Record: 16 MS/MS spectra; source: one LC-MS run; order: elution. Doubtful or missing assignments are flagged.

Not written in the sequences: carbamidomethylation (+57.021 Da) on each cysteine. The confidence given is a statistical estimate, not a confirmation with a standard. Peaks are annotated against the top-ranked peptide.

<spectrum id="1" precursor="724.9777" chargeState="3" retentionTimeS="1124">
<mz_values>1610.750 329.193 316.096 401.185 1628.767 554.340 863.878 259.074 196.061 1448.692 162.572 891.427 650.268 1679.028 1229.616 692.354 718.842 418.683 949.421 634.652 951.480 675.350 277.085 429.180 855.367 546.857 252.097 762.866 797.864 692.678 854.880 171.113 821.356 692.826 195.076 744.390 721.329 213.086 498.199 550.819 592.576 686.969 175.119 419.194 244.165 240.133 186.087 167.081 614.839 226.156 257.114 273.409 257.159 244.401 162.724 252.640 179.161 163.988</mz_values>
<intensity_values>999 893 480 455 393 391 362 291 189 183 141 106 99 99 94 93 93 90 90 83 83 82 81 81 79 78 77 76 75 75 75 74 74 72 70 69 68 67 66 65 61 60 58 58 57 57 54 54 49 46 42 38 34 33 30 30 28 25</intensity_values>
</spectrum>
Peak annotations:
* 175.12 = y1 +R
* 329.19 = y3 +PG
* 554.34 = y5 +PK
* 863.88 = y16 2+
* 277.09 = b2 +EM(+15.99)
* 1628.77 = y16-H3PO4
* 855.37 = y16-NH3 2+
* 213.09 = b2-CH4SO
* 259.07 = b2-H2O
* 316.10 = b3-H2O
* 429.18 = b4-H2O
* 171.11 = internal GI
* 186.09 = internal AN
* 226.16 = internal PK
Possible peptides:
1. EM(+15.99)GISSANTDNTQSS(+79.97)PKPGR	fair, 75%
2. EM(+15.99)GISSANTDNTQS(+79.97)SPKPGR	speculative, 10%
3. none of these	speculative, 15%
Protein: Drebrin-like protein isoform X1 (LOC113070995, A0A6P6MUV3)

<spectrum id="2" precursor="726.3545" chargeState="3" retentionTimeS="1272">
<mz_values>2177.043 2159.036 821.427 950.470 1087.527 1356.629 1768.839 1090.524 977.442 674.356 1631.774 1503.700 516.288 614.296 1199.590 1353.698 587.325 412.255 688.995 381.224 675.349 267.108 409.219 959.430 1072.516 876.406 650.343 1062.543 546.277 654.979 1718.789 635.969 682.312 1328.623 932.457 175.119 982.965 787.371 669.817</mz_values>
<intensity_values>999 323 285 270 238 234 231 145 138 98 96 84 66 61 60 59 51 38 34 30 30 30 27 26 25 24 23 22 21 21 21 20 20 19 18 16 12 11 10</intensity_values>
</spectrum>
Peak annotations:
* 175.12 = y1 +R
* 516.29 = y5
* 587.33 = y6 +A
* 674.36 = y7 +S
* 821.43 = y8 +F
* 950.47 = y9 +E
* 1087.53 = y10 +H
* 1631.77 = y15
* 1768.84 = y16 +H
* 635.97 = y17 3+ +H
* 654.98 = y18 3+ +G
* 409.22 = b4
* 546.28 = b5 +H
* 977.44 = b9
* 1090.52 = b10 +I
* 614.30 = b11 2+ +H
* 1356.63 = b12 +E
* 1503.70 = b13 +F
* 1718.79 = b16 +SAG
* 932.46 = y9-H2O
* 876.41 = y16-NH3 2+
* 959.43 = b9-H2O
* 1072.52 = b10-H2O
* 669.82 = b12-H2O 2+
* 381.22 = a4
* 2177.04 = precursor
* 267.11 = internal HE
Possible peptides:
1. LTGHHETSNIHEFSAGVANR	firm, 99%
Modified residues: none; Molecular formula: C92H141N31O31; Error: +0.3 ppm; Order not fixed by the main ion series: L1-T2, E6-N9, V17-N19

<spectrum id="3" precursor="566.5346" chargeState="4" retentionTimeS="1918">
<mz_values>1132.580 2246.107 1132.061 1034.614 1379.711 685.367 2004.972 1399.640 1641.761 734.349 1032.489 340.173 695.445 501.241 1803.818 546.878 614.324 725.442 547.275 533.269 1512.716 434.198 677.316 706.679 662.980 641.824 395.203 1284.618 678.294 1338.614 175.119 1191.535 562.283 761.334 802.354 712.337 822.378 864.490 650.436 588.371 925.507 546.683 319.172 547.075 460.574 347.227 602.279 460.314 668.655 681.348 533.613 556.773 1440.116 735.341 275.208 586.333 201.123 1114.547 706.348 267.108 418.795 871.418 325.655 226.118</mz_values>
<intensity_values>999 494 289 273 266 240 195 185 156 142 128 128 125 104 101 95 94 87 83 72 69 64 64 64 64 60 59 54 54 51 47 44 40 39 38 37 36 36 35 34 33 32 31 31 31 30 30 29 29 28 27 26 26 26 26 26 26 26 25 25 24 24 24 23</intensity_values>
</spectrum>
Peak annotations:
* 347.23 = y3 +SLK
* 460.31 = y4 +L
* 588.37 = y5 +Q
* 725.44 = y6 +H
* 925.51 = y8 +AE
* 1284.62 = y11 +DDE
* 1399.64 = y12 +D
* 1512.72 = y13 +L
* 1641.76 = y14 +E
* 712.34 = y18 3+
* 395.20 = b3 +KEH
* 864.49 = b7
* 1338.61 = b11
* 1803.82 = b15
* 668.66 = b17 3+ +LS
* 706.35 = b18 3+ +L
* 761.33 = b13-NH3 2+
* 562.28 = precursor-NH3 4+
* 1132.06 = precursor 2+
Possible peptides:
1. KEHKVELDDDEAEHQLSLK	firm, 99%
Modified residues: none; Molecular formula: C96H155N27O36; Error: -1.5 ppm; Protein: Nucleophosmin (LOC113045126, A0A6P6JMQ6); Order not fixed by the main ion series: E2-H3, K4-V5, D9-E11, A12-E13

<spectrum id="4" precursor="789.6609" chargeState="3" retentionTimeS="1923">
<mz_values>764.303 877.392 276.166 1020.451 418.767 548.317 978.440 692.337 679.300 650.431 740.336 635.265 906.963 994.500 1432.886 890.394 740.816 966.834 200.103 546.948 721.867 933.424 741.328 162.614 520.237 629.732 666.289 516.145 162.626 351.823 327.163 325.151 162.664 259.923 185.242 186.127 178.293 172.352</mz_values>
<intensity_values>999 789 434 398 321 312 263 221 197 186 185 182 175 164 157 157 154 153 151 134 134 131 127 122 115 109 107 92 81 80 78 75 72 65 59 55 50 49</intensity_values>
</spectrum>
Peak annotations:
* 276.17 = y2 +TR
* 520.24 = y4 +ED
* 635.27 = y5 +D
* 764.30 = y6 +E
* 877.39 = y7 +I
* 978.44 = y8 +T
* 933.42 = b9
* 1020.45 = b10 +S
Possible peptides:
1. TDGVKESSESTS(+79.97)TTIEDEDTR	tentative, 50%
2. TDGVKESSEST(+79.97)STTIEDEDTR	speculative, 15%
3. TDGVKESSES(+79.97)TSTTIEDEDTR	speculative, 10%
4. TDGVKESSESTST(+79.97)TIEDEDTR	speculative, 10%
5. none of these	speculative, 15%
Protein: calcium/calmodulin-dependent protein kinase (LOC113038291, A0A6P6IUF3)

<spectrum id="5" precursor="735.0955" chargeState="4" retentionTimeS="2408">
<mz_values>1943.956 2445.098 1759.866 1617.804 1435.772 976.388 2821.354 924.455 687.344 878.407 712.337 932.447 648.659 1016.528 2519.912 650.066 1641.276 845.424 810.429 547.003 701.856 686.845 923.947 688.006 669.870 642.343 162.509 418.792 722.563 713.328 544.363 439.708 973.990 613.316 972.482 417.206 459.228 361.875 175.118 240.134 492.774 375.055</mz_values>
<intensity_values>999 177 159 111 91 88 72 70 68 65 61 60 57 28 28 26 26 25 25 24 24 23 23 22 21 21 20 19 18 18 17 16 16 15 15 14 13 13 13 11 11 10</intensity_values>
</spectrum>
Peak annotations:
* 175.12 = y1 +R
* 544.36 = y4 +KLQ
* 1016.53 = y8
* 1617.80 = y13
* 1759.87 = y15 +AA
* 923.95 = y16 2+ +S
* 1943.96 = y17 +P
* 972.48 = y17 2+
* 648.66 = y17 3+
* 459.23 = b5
* 712.34 = b8-H3PO4
* 976.39 = b10-H2O
Possible peptides:
1. GSSARPSS(+79.97)PSPSAASEQEKEDVEKLQR	tentative, 60%
2. GSSARPS(+79.97)SPSPSAASEQEKEDVEKLQR	speculative, 15%
3. GSSARPSSPS(+79.97)PSAASEQEKEDVEKLQR	speculative, 10%

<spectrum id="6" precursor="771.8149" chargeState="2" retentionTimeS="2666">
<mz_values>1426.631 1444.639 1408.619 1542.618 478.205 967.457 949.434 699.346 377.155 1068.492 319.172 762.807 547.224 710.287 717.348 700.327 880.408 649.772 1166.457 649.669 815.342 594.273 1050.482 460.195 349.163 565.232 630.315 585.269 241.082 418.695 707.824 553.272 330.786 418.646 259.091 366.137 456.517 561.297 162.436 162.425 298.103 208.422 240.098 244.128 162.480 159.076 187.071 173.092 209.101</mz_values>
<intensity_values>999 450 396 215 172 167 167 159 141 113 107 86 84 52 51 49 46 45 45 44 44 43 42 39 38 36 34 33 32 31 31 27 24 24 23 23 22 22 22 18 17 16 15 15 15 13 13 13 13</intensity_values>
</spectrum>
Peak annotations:
* 319.17 = y3 +SRG
* 561.30 = y5 +LE
* 1166.46 = y10
* 240.10 = b2 +(-17.03)-QQ
* 377.16 = b3 +H
* 478.21 = b4 +T
* 565.23 = b5 +S
* 815.34 = b7 +YS
* 630.32 = y6-H3PO4
* 717.35 = y7-H3PO4
* 880.41 = y8-H3PO4
* 967.46 = y9-H3PO4
* 1068.49 = y10-H3PO4
* 460.20 = b4-H2O
* 547.22 = b5-H2O
* 710.29 = b6-H2O
* 349.16 = a3
* 762.81 = precursor-H2O 2+
* 1542.62 = precursor
Possible peptides:
1. (-17.03)-QQHTSYSS(+79.97)LESRG	fair, 65%
2. (-17.03)-QQHTSYS(+79.97)SLESRG	speculative, 35%
Protein: Protein lin-7 homolog (lin7b, A0A6P6JSC9)

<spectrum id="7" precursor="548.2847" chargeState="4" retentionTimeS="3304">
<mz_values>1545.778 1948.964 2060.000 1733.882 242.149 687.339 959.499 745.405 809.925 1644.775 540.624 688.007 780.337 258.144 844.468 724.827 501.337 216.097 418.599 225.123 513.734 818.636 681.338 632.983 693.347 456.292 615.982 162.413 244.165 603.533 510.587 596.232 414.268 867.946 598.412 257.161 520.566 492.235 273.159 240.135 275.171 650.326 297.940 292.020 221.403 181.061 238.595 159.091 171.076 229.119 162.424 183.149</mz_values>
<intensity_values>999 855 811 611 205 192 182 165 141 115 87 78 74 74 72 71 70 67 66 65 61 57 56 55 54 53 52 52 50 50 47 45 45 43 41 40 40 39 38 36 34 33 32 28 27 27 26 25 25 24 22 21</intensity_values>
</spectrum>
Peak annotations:
* 275.17 = y2 +QK
* 501.34 = y4 +LL
* 745.41 = y6 +ED
* 844.47 = y7 +V
* 959.50 = y8 +D
* 809.93 = y14 2+
* 1733.88 = y15 +D
* 1948.96 = y17 +SQ
* 650.33 = y17 3+
* 242.15 = b2 +LQ
* 257.16 = y2-H2O
* 258.14 = y2-NH3
* 2060.00 = y18-NH3
* 225.12 = b2-NH3
* 216.10 = internal QS
* 229.12 = internal VE
Possible peptides:
1. LQSQDSGKHLHDVEDLLQK	good, 90%
Modified residues: none; Molecular formula: C93H152N28O33; Error: +0.9 ppm; Order not fixed by the main ion series: L1-Q2, S3-Q4, S6-H11, E14-D15, Q18-K19

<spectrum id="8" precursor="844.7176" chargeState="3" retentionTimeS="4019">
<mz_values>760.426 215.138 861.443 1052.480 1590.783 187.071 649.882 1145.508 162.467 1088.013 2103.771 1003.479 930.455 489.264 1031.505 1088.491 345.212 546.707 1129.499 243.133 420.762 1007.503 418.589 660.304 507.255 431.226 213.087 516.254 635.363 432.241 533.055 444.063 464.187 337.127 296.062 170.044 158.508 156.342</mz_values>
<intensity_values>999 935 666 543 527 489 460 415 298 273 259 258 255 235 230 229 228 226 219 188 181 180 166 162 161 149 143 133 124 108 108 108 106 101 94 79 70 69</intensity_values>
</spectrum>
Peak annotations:
* 345.21 = y3 +PTK
* 432.24 = y4 +S
* 489.26 = y5 +G
* 861.44 = y8 +PQF
* 431.23 = y8 2+
* 1129.50 = y10 +TS(+79.97)
* 1052.48 = y19 2+
* 1145.51 = y21 2+ +GE
* 243.13 = b2 +EI
* 930.46 = y9-H3PO4
* 1031.51 = y10-H3PO4
* 516.25 = y10-H3PO4 2+
* 1003.48 = y19-H3PO4 2+
* 215.14 = a2
* 187.07 = internal GE
Possible peptides:
1. EIGESETEGKTEITS(+79.97)PQFGSPTK	good, 85%
2. none of these	speculative, 15%
Modified residues: phosphorylation on S15; Molecular formula: C104H167N26O45P; Error: -0.3 ppm; Protein: Protein AHNAK2 (LOC113057207, A0A6P6L6M2); Order not fixed by the main ion series: E1-I2, G3-E4, S5-I13, T14-S15, P16-F18, P21-K23

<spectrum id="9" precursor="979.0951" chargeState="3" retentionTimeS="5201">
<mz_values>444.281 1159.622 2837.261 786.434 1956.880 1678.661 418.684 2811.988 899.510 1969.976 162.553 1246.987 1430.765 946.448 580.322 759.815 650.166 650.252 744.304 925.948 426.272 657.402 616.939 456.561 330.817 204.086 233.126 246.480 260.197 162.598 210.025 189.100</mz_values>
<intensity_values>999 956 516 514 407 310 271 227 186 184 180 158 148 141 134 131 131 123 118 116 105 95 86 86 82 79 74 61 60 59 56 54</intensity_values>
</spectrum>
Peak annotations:
* 260.20 = y2 +IK
* 444.28 = y4 +PS
* 657.40 = y6 +NV
* 786.43 = y7 +E
* 899.51 = y8 +I
* 1159.62 = y10 +PY
* 580.32 = y10 2+
* 426.27 = y4-H2O
* 759.82 = b14-H3PO4 2+
* 1678.66 = b15-H3PO4
* 946.45 = precursor-H3PO4 3+
Possible peptides:
1. KKQGS(+79.97)IDSDMEDSDCPYIENVPSIK	speculative, 35%
2. KKQGSIDS(+79.97)DMEDSDCPYIENVPSIK	speculative, 35%
3. KKQGSIDSDMEDS(+79.97)DCPYIENVPSIK	speculative, 20%
Protein: Anion exchange protein (LOC113091266, A0A6P6NUI1)

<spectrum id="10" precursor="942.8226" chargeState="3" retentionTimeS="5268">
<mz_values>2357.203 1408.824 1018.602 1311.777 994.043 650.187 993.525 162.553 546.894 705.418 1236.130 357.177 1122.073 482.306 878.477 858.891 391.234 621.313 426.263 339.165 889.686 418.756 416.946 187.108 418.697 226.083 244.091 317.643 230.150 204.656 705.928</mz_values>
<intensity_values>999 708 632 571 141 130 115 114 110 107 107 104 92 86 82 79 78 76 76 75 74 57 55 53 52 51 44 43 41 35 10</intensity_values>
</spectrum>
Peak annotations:
* 993.53 = y18 2+
* 1122.07 = y20 2+ +EQ
* 2357.20 = y21 +N
* 244.09 = b2 +EN
* 357.18 = b3 +L
* 230.15 = y2-H2O
* 226.08 = b2-H2O
* 339.17 = b3-H2O
Possible peptides:
1. ENLLNEQGSIALRQEQIDNQSVVTK	tentative, 60%
2. none of these	tentative, 40%

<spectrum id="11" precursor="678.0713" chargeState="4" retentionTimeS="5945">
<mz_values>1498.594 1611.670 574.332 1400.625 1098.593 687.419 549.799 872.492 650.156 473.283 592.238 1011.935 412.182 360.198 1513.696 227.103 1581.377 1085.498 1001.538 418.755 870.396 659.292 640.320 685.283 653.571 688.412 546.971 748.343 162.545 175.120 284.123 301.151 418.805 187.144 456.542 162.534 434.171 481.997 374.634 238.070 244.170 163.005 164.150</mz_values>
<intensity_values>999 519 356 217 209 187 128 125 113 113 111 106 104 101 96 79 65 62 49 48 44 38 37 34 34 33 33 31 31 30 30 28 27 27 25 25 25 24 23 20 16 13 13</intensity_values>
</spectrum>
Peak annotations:
* 175.12 = y1 +R
* 360.20 = y3 +GQ
* 473.28 = y4 +L
* 574.33 = y5 +T
* 687.42 = y6 +I
* 872.49 = y8 +GQ
* 1001.54 = y9 +E
* 1098.59 = y10 +P
* 549.80 = y10 2+
* 592.24 = b10 2+
* 685.28 = b11 2+ +W
* 1498.59 = b12 +E
* 1611.67 = b13 +I
* 1011.94 = b17 2+
* 1085.50 = b10-H3PO4
* 1400.63 = b12-H3PO4
* 1513.70 = b13-H3PO4
* 870.40 = b15-H3PO4 2+
* 653.57 = precursor-H3PO4 4+
* 227.10 = internal PE
* 284.12 = internal PEG
* 412.18 = internal PEGQ
Possible peptides:
1. T(+79.97)LGRRDSSDDWEIPEGQITLGQR	speculative, 35%
2. TLGRRDSS(+79.97)DDWEIPEGQITLGQR	speculative, 35%
3. TLGRRDS(+79.97)SDDWEIPEGQITLGQR	speculative, 30%

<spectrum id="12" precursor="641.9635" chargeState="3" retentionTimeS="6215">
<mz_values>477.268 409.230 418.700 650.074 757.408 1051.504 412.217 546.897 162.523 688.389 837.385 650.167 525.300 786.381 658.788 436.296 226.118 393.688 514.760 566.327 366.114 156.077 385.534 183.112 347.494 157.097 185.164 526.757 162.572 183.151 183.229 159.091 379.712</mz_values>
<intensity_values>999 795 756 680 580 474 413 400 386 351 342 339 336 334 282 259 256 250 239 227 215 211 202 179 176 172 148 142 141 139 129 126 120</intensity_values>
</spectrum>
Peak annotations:
* 409.23 = y3 +PHR
* 786.38 = y6 +PLS(+79.97)
* 393.69 = y6 2+
* 412.22 = b4
* 525.30 = b5 +L
* 688.39 = y6-H3PO4
* 1051.50 = y9-H3PO4
* 157.10 = a2
Possible peptides:
1. SPQVLYSPVS(+79.97)PLS(+79.97)PHR	good, 85%
2. none of these	speculative, 15%
Modified residues: phosphorylation on S10 and phosphorylation on S13; Molecular formula: C80H128N22O29P2; Error: -0.3 ppm; Order not fixed by the main ion series: S1-V4, Y6-S10, P11-S13, P14-R16

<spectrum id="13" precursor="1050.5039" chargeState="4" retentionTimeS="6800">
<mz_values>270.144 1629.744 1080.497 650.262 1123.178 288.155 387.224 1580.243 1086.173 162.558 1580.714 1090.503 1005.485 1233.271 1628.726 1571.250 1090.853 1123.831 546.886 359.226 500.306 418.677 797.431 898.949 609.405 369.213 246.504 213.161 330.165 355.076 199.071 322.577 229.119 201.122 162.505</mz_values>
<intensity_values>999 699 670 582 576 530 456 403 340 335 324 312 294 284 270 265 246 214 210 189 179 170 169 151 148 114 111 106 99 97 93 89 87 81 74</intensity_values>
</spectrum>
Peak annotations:
* 1005.49 = y9
* 1580.24 = y29 2+
* 1628.73 = y30 2+ +P
* 1086.17 = y30 3+
* 288.16 = b3 +SSL
* 387.22 = b4 +V
* 500.31 = b5 +L
* 270.14 = b3-H2O
* 369.21 = b4-H2O
* 797.43 = b8-H2O
* 359.23 = a4
* 330.17 = internal LDT
Possible peptides:
1. SSLVLDTVQPVTQTDATQGKDYLHSAGTIS(+79.97)PTSSLEEDK	speculative, 35%
2. SSLVLDTVQPVTQTDATQGKDY(+79.97)LHSAGTISPTSSLEEDK	speculative, 15%
3. none of these	tentative, 50%

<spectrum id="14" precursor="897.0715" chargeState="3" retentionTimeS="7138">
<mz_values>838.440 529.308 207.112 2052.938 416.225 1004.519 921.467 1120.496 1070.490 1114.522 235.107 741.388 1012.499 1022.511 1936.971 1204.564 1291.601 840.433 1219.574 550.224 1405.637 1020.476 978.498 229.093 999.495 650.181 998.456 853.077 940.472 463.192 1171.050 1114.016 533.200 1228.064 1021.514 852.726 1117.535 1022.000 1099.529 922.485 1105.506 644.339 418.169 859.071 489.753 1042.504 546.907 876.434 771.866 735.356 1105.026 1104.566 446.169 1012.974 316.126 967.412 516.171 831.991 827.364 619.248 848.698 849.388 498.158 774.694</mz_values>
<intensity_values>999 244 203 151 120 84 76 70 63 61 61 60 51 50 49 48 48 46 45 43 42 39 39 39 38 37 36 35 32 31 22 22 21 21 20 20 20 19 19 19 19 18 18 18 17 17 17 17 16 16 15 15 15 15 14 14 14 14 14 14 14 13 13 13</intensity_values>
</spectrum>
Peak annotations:
* 416.23 = y4
* 529.31 = y5 +I
* 644.34 = y6 +D
* 741.39 = y7 +P
* 838.44 = y8 +P
* 1120.50 = y10 +TT(+79.97)
* 1219.57 = y11 +V
* 1405.64 = y12 +W
* 771.87 = y13 2+ +H
* 998.46 = y17 2+
* 2052.94 = y18 +G
* 1070.49 = y19 2+ +S
* 1114.02 = y20 2+ +S
* 1171.05 = y21 2+ +N
* 1228.06 = y22 2+ +N
* 235.11 = b2 +SF
* 463.19 = b4 +NN
* 550.22 = b5 +S
* 921.47 = y9-H3PO4
* 1022.51 = y10-H3PO4
* 1021.51 = y19-H3PO4 2+
* 1105.03 = y20-H2O 2+
* 1105.51 = y20-NH3 2+
* 446.17 = b4-NH3
* 533.20 = b5-NH3
* 619.25 = b6-H2O
* 827.36 = b15-NH3 2+
* 207.11 = a2
* 229.09 = internal NN
* 316.13 = internal NNS
Possible peptides:
1. SFNNSSGPDLQHWVTT(+79.97)PPDIPGSR	good, 95%
Modified residues: phosphorylation on T16; Molecular formula: C114H170N33O41P; Error: -1.6 ppm; Protein: Solute carrier family 25 member 46-like (LOC113084149, A0A6P6NNE2); Order not fixed by the main ion series: S1-F2, P8-Q11, T15-T16, P21-R24

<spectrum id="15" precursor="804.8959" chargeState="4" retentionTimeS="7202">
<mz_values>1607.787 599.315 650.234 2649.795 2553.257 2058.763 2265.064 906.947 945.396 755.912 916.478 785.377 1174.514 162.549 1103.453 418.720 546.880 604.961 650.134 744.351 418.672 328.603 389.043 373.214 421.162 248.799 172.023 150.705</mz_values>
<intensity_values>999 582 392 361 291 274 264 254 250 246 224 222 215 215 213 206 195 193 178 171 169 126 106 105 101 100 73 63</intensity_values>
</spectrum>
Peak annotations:
* 373.21 = y3 +TPR
* 599.32 = y5 +PE
* 785.38 = y7 +GE
* 945.40 = y8 +C
* 1103.45 = y10 +SA
* 1174.51 = y11 +A
* 744.35 = b12 2+
* 906.95 = b15-H2O 2+
* 916.48 = b16-H3PO4 2+
Possible peptides:
1. RKPRPCS(+79.97)LPVSELETVIASACGEPETPR	tentative, 60%
2. RKPRPCSLPVS(+79.97)ELETVIASACGEPETPR	speculative, 25%
3. RKPRPCSLPVSELET(+79.97)VIASACGEPETPR	speculative, 5%
Protein: HECT-type E3 ubiquitin transferase (hecw1b, A0A6P6JNQ2)

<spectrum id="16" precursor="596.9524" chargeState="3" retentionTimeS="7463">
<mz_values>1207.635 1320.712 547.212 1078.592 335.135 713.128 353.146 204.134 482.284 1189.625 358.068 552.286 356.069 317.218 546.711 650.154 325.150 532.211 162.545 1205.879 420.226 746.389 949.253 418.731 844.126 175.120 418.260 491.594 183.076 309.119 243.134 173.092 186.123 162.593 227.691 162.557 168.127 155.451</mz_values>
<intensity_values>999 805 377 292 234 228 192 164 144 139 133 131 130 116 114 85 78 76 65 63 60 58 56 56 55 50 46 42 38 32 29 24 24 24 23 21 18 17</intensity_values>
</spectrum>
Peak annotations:
* 204.13 = y2 +GK
* 317.22 = y3 +L
* 482.28 = y8 2+
* 1078.59 = y9 +D
* 1207.64 = y10 +E
* 1320.71 = y11 +L
* 186.12 = y2-H2O
* 1189.63 = y10-H2O
* 183.08 = b2-H2O
* 173.09 = a2
* 243.13 = internal LE
Possible peptides:
1. EAS(+79.97)TLEDETRFILGK	fair, 80%
2. EAST(+79.97)LEDETRFILGK	speculative, 10%

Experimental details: The sample was sourced from Carassius carassius. Recorded for this sample: material: brain; extract: phosphopeptides (TiO2 enrichment). Digestion enzyme: trypsin. Instrument used: Q Exactive.